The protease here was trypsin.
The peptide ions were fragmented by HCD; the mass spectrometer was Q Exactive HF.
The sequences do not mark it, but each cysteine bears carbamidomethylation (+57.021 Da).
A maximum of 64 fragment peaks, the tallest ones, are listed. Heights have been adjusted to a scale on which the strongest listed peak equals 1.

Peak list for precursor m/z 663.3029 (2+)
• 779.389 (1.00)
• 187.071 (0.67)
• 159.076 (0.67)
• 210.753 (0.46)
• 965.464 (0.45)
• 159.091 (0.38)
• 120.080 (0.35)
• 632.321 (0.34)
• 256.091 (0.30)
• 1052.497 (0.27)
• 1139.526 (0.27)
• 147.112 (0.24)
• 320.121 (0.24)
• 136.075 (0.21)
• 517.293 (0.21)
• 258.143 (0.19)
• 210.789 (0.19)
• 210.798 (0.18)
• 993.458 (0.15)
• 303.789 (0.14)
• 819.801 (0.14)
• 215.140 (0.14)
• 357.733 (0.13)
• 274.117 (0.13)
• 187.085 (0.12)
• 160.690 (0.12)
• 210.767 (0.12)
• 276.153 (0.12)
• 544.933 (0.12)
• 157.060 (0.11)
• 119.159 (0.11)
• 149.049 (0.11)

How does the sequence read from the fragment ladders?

The 2+ precursor at m/z 663.3029 corresponds to a neutral mass of 1324.591 Da.

y ladder as read from the C-terminus, with water plus a proton (19.018) as the base:
y1 147.112: +128.094 = K
y2 276.153: +129.041 = E
y4 517.293: +241.140 = maybe L/I + Q; order not shown
y5 632.321: +115.028 = D
y6 779.389: +147.068 = F
y7 965.464: +186.075 = W
y8 1052.497: +87.033 = S
y9 1139.526: +87.029 = S
What remains between the final y ion and the whole peptide (MH+)? 186.07 = maybe W, or A + D, or E + G; order not shown

These singly charged ions give only part of the sequence: [186.07]SSWFD[241.140]EK.

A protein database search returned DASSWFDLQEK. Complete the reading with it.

DA weighs 186.064, for the gap of 186.07.
LQ weighs 241.143, for the gap of 241.140.
Total: 1324.594 Da calculated, 1324.591 Da from the precursor.

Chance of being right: 0.99
Marked peaks:
147.112  y1
276.153  y2
517.293  y4
632.321  y5
779.389  y6
965.464  y7
1052.497  y8
1139.526  y9
187.071  b2
258.143  y2-H2O
256.091  b3-H2O
159.076  a2
274.117  int(SW)
120.080  imm F
159.091  imm W